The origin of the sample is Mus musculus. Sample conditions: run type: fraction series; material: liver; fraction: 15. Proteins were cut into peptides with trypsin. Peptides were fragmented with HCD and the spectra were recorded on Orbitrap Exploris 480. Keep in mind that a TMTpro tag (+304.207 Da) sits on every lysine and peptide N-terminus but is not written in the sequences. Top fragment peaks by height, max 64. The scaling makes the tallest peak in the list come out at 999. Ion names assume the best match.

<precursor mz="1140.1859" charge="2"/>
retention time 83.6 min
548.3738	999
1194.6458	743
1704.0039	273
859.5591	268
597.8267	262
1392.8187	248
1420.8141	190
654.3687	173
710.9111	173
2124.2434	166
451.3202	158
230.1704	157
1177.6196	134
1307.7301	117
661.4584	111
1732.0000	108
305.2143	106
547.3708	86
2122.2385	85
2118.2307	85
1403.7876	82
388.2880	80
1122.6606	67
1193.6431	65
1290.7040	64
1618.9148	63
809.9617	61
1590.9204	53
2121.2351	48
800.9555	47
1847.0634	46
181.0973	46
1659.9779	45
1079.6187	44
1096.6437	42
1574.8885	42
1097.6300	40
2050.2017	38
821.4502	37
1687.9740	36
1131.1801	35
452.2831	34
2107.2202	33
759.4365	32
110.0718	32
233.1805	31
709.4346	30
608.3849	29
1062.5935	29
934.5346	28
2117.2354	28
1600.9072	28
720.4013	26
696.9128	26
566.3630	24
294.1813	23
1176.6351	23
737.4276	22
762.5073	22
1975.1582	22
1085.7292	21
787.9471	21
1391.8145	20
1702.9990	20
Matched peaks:
- y1 +K, 451.32
- y2 +P, 548.37
- y3 +L, 661.46
- y4 +T, 762.51
- y5 +P, 859.56
- y7 +LL, 1085.73
- b1 +F, 452.28
- b2 +R, 608.38
- b3 +E, 737.43
- b6 +TLQ, 1079.62
- b7 +D, 1194.65
- b7²⁺, 597.83
- b8 +L, 1307.73
- b8²⁺, 654.37
- b9 +L, 1420.81
- b9²⁺, 710.91
- b10²⁺ +P, 759.44
- b11 +T, 1618.91
- b11²⁺, 809.96
- b12 +L, 1732.00
- b3-NH3, 720.40
- b4-NH3, 821.45
- b5-NH3, 934.53
- b6-NH3, 1062.59
- b7-H2O, 1176.64
- b7-NH3, 1177.62
- b8-NH3, 1290.70
- b9-NH3, 1403.79
- b11-H2O, 1600.91
- b11-H2O²⁺, 800.96
- a3, 709.43
- a9, 1392.82
- a11, 1590.92
- a12, 1704.00
- precursor-H2O²⁺, 1131.18
- whole tag, 305.21
Ranking:
- FRETLQDLLPTLPK [secure]
Modified residues: only the fixed ones
Elemental formula: C93[13C]14H177N21[15N]4O28
Theoretical neutral mass: 2278.3546 Da
Intensity explained: 77%
Bond coverage: 11 of 13
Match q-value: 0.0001
From protein: SEC14-like protein 4 (Sec14l4, Q8R0F9)
Residues: 19-32
Protein's organism: Mus musculus
Precursor neutral mass: 2278.357 Da